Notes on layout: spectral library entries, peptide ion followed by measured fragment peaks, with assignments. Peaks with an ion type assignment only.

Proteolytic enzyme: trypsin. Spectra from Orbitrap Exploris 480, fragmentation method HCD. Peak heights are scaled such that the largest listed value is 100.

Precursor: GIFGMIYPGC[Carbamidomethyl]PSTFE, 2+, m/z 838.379
894.366 : 100 <y8+>, 120.081 : 95 <immonium F>, 580.262 : 68 <y5+>, 315.112 : 39 <int PGC[Carbamidomethyl]>, 295.129 : 38 <y2+>,
1057.430 : 31 <y9+>, 506.244 : 29 <b5+>, 148.060 : 23 <y1+>, 478.248 : 20 <a5+>, 221.129 : 16 <int TF-CO>,
336.138 : 15 <int FGM>, 268.130 : 14 <int PST-H2O>, 619.328 : 14 <b6+>, 249.124 : 14 <int TF>, 591.333 : 13 <a6+>,
499.198 : 12 <int PGC[Carbamidomethyl]PS>, 375.203 : 11 <b4+>, 143.118 : 10 <a2+>, 740.292 : 10 <y6+>, 478.178 : 9 <int YPGC[Carbamidomethyl]>,
600.245 : 9 <int PGC[Carbamidomethyl]PST>, 782.391 : 9 <b7+>, 1096.496 : 9 <b10+>, 286.140 : 9 <int PST>, 754.396 : 8 <a7+>,
433.208 : 8 <int PSTF>, 136.076 : 7 <immonium Y>, 876.356 : 7 <y8-H2O+>, 449.222 : 7 <int IFGM>, 318.181 : 6 <b3+>,
562.250 : 6 <y5-H2O+>, 396.176 : 6 <y3+>, 171.113 : 5 <b2+>, 302.153 : 5 <int GMI>, 133.043 : 5 <immonium C(cam)>
Confidence: very strong

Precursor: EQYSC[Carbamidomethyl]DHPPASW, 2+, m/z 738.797
557.271 : 100 <y5+>, 136.075 : 62 <immonium Y>, 240.098 : 56 <b2-H2O+>, 1219.480 : 53 <y10+>, 1056.418 : 53 <y9+>,
205.097 : 37 <y1+>, 292.129 : 34 <y2+>, 258.108 : 33 <b2+>, 1167.451 : 18 <b10-H2O+>, 969.383 : 17 <y8+>,
241.082 : 14 <b2-NH3+>, 902.309 : 14 <b7-H2O+>, 159.091 : 13 <immonium W>, 1254.479 : 11 <b11-H2O+>, 809.357 : 10 <y7+>,
403.161 : 10 <b3-H2O+>, 353.182 : 9 <int PPAS>, 694.332 : 8 <y6+>, 110.071 : 8 <immonium H>, 223.108 : 7 <int YS-CO>,
460.219 : 6 <y4+>, 1038.409 : 6 <y9-H2O+>, 1185.460 : 6 <b10+>, 539.262 : 5 <y5-H2O+>, 490.192 : 5 <b4-H2O+>,
920.319 : 5 <b7+>, 1201.472 : 5 <y10-H2O+>, 500.157 : 5 <int SC[Carbamidomethyl]DH>, 251.103 : 4 <int YS>, 256.130 : 4 <int PAS>
Confidence: very strong

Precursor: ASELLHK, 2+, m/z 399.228
110.071 : 100 <immonium H>, 284.171 : 91 <y2+>, 363.711 : 79 <y6++>, 510.336 : 66 <y4+>, 726.414 : 60 <y6+>,
639.385 : 59 <y5+>, 131.081 : 59 <a2+>, 159.076 : 43 <b2+>
Confidence: strong

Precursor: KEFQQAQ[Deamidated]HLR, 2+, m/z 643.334
1028.524 : 100 <y8+>, 1157.566 : 69 <y9+>, 753.399 : 52 <y6+>, 881.458 : 44 <y7+>, 634.822 : 39 <precursor-NH3++>,
240.134 : 35 <b2-H2O+>, 625.340 : 35 <y5+>, 175.118 : 31 <y1+>, 425.261 : 22 <y3+>, 514.766 : 18 <y8++>,
258.144 : 15 <b2+>, 554.303 : 15 <y4+>, 120.080 : 12 <immonium F>, 634.334 : 11 <precursor-H2O++>, 387.202 : 10 <b3-H2O+>,
288.203 : 10 <y2+>, 1140.549 : 10 <y9-NH3+>, 405.211 : 9 <b3+>, 579.286 : 9 <y9++>, 864.431 : 8 <y7-NH3+>,
1011.500 : 8 <y8-NH3+>, 110.071 : 8 <immonium H>, 516.244 : 7 <b4-NH3+>, 736.376 : 7 <y6-NH3+>, 276.134 : 7 <int FQ>,
1111.550 : 7 <b9+>, 570.281 : 6 <y9-H2O++>, 241.118 : 6 <b2-NH3+>, 432.720 : 5 <y7-NH3++>, 257.124 : 5 <int QQ>,
441.232 : 4 <y7++>, 1139.547 : 4 <y9-H2O+>, 998.470 : 4 <b8+>
Confidence: very strong

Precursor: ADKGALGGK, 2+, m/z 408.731
129.102 : 100 <y1-H2O+>, 502.298 : 68 <y6+>, 261.156 : 29 <y3+>, 315.700 : 29 <y7++>, 373.213 : 28 <y8++>,
147.113 : 24 <y1+>, 630.393 : 20 <y7+>, 204.134 : 15 <y2+>, 244.129 : 11 <y3-NH3+>, 159.076 : 11 <a2+>,
130.086 : 10 <y1-NH3+>, 374.240 : 10 <y4+>, 187.071 : 9 <b2+>, 445.276 : 7 <y5+>, 307.187 : 7 <y7-NH3++>,
186.123 : 7 <y2-H2O+>, 399.729 : 5 <precursor-H2O++>, 228.133 : 5 <int LGG>, 129.066 : 4 <int GA>, 364.701 : 4 <y8-NH3++>
Confidence: strong